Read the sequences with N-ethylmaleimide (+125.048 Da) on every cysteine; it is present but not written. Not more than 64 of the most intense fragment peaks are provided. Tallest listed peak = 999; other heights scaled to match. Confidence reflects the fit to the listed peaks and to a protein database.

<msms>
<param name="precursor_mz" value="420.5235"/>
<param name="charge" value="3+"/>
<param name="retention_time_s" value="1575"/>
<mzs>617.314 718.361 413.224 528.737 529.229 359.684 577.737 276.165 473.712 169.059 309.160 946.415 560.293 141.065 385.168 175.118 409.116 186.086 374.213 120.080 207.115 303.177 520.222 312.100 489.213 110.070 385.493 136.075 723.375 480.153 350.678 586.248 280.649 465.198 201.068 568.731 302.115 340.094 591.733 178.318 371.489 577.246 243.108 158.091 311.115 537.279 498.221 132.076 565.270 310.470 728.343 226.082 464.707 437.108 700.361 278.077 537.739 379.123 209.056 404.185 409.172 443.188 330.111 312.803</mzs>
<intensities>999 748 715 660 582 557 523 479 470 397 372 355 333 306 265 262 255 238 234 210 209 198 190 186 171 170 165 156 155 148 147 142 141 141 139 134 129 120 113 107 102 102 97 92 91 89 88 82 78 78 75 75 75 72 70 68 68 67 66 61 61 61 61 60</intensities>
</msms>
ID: ANQCTGFHTR (firm, 99%)
Mods: only the fixed ones
Theoretical neutral mass: 1258.5513 Da
Explained intensity: 65%
Backbone bonds with an ion: 8 of 9
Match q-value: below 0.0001
Observed mass: 1258.549 Da
Residues whose order the peaks leave open: A1-N2
Marked peaks:
* 175.118 = y1
* 276.165 = y2
* 413.224 = y3
* 207.115 = y3++
* 560.293 = y4
* 280.649 = y4++
* 617.314 = y5
* 309.160 = y5++
* 718.361 = y6
* 359.684 = y6++
* 946.415 = y7
* 473.712 = y7++
* 537.739 = y8++
* 186.086 = b2
* 350.678 = y6-H2O++
* 464.707 = y7-H2O++
* 465.198 = y7-NH3++
* 528.737 = y8-H2O++
* 529.229 = y8-NH3++
* 586.248 = y9-NH3++
* 169.059 = b2-NH3
* 158.091 = a2
* 243.108 = int NQ
* 302.115 = int CT-CO
* 312.100 = int CT-H2O
* 330.111 = int CT
* 110.070 = H immonium
* 120.080 = F immonium

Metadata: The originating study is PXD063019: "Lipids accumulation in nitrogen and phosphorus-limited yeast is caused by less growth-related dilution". Species listed for the study: Yarrowia lipolytica and Rhodotorula toruloides. Proteolysis was carried out with trypsin. Fragmentation mode: HCD.